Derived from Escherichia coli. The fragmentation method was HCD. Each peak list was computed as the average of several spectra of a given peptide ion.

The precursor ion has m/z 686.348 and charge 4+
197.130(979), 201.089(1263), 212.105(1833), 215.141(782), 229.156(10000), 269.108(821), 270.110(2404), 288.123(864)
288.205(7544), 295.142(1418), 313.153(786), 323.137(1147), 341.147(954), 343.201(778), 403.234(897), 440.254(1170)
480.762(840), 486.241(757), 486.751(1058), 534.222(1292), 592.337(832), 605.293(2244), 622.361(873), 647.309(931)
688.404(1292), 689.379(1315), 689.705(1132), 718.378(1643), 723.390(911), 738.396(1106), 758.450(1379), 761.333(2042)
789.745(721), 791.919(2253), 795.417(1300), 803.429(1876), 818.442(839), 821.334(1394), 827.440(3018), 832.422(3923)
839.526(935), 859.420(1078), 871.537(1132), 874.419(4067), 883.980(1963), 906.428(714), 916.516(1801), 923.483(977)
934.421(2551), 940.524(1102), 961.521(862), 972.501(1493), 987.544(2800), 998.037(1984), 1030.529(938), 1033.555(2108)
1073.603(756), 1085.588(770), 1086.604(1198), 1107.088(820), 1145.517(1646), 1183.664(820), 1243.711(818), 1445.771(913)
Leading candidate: EASAGNFADLLAHSDGLIKNISDDLR (confidence 99%)
Mods: none
Theoretical neutral mass: 2741.3620 Da
Organism: Escherichia coli
Fragment assignments:
288.205  y2
403.234  y3
605.293  y5
718.378  y6
832.422  y7
480.762  y8++
1073.603  y9
1243.711  y11
622.361  y11++
1445.771  y13
723.390  y13++
791.919  y14++
827.440  y15++
883.980  y16++
940.524  y17++
998.037  y18++
1033.555  y19++
689.379  y19+++
1107.088  y20++
738.396  y20+++
795.417  y22+++
201.089  b2
288.123  b3
270.110  b3-H2O
341.147  b4-H2O
689.705  y19+++ M+1